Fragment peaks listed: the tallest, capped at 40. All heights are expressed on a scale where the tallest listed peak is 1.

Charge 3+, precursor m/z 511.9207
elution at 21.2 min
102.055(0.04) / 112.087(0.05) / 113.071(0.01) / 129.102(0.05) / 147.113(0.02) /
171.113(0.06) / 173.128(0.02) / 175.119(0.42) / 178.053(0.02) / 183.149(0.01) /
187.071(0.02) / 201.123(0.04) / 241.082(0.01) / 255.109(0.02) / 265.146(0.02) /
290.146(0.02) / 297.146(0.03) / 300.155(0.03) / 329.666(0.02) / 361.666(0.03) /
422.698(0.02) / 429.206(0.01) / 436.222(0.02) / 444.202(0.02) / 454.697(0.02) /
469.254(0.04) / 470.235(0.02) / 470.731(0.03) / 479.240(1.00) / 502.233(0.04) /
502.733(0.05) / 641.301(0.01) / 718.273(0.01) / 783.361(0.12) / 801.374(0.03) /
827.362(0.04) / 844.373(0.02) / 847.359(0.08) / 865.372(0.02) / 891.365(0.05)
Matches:
#1 [-17.0265]-QEM[+15.9949]SKDLEEVKAK | highly likely, 90%
Formula: C64H108N16O25S
Precursor mass error: +0.7 ppm
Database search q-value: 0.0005
Organism: Homo sapiens
Residues whose order the peaks leave open: Q1-E2, M3-D6, L7-A12
Ions assigned: 102.055 [imm(E)] | 129.102 [y1-H2O+] | 147.113 [y1+] | 201.123 [y2-NH3+] | 241.082 [b2+] | 718.273 [b6+]

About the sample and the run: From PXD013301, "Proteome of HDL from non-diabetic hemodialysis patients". Species: Homo sapiens. Sample details: material: HDL from plasma; clinical group: healthy control (potential kidney donor). Proteolysis: trypsin. Spectra from Q Exactive.